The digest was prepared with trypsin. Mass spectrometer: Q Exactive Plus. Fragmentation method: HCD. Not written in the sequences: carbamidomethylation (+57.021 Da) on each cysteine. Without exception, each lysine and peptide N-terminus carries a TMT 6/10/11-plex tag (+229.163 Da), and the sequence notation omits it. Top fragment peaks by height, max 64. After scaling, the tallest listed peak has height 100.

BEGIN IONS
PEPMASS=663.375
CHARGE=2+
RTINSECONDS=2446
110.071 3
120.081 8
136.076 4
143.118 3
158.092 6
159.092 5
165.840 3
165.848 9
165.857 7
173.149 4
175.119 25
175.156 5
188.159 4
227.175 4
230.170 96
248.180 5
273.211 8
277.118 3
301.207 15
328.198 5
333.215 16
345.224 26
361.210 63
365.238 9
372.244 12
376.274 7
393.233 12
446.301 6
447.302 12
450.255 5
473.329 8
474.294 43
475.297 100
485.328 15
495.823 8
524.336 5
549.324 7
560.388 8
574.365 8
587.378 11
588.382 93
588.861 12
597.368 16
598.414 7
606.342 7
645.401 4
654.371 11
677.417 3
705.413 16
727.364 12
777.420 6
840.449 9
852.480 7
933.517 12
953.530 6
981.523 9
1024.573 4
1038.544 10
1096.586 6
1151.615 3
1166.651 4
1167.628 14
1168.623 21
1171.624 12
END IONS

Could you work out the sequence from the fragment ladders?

Precursor at m/z 663.375 and 2+, hence neutral mass 1324.735 Da.

The y ions, taken from the C-terminus, build up from water plus a proton (19.018):
y1 175.119: +156.101 = R
y3 345.224: +170.105 = perhaps A + V, or G + L/I (order unknown)
y(n) 777.420: +432.196 = a gap that this step does not resolve
y(n) 933.517: +156.097 = perhaps R, or G + V (order unknown)
Last y -> MH+ (whole peptide): 392.23 = Y with the terminal +229.16

b ladder, read from the N-terminal end, beginning with a proton (1.007):
b1 393.233: +392.226 = Y with the terminal +229.16
b2 450.255: +57.022 = G
b3 549.324: +99.069 = V
b4 606.342: +57.018 = G
b5 705.413: +99.071 = V
b6 852.480: +147.067 = F
b7 981.523: +129.043 = E
b8 1038.544: +57.021 = G
Difference between MH+ less water and the last b ion: 269.19 = perhaps L/I + R (order unknown)

From b 1038.544, y 175.119 and the neutral mass: 113.09 = L/I

Calculated mass 1324.734 Da; matched peptide YGVGVFEGIR. Note that the steps do not separate L from I.

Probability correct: 0.99
Assignments: 175.12 [y1 +R] | 345.22 [y3 +GI] | 777.42 [y7] | 933.52 [y9 +GV] | 393.23 [b1 +Y] | 450.26 [b2 +G] | 549.32 [b3 +V] | 606.34 [b4 +G] | 705.41 [b5 +V] | 852.48 [b6 +F] | 981.52 [b7 +E] | 1038.54 [b8 +G] | 158.09 [y1-NH3] | 328.20 [y3-NH3] | 365.24 [a1] | 677.42 [a5] | 953.53 [a7] | 654.37 [precursor-H2O²⁺] | 120.08 [Imm-F] | 136.08 [Imm-Y] | 230.17 [intact tag]